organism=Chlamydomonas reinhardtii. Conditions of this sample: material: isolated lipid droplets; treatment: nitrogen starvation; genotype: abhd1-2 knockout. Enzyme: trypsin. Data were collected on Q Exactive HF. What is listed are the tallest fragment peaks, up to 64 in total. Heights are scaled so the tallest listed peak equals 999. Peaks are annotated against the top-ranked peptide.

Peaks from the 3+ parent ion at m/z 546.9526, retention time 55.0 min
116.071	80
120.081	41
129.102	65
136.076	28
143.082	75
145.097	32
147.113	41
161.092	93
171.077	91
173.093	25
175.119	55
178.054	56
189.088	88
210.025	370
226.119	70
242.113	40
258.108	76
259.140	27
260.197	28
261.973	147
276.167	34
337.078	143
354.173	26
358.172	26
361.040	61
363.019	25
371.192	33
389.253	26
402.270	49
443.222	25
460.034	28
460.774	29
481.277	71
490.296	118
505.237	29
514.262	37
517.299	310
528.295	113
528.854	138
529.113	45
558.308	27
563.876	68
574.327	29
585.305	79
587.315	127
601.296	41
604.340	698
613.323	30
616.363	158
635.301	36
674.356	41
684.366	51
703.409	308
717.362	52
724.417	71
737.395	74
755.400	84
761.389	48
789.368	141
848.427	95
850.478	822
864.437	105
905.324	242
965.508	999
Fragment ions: y1+ 175.12 | y2+ 276.17 | y3+ 389.25 | y4+ 490.30 | y5+ 604.34 | y6+ 703.41 | y7+ 850.48 | y8+ 965.51 | b2+ 189.09 | b7+ 674.36 | b8+ 789.37 | y2-NH3+ 259.14 | y5-NH3+ 587.32 | y13-NH3++ 717.36 | b2-H2O+ 171.08 | b3-H2O+ 242.11 | a2+ 161.09 | internal TA-CO 145.10 | internal TA 173.09 | internal NKD 358.17 | internal NKDF 505.24 | immonium F 120.08
ID: STATANKDFVNTLTR
Estimated confidence: 99%
Theoretical neutral mass: 1637.8373 Da; Intensity explained: 53%; Bond coverage: 9 of 14; Organism: Chlamydomonas reinhardtii; Precursor neutral mass: 1637.836 Da; Order not fixed by the main ion series: S1-T2, A3-K7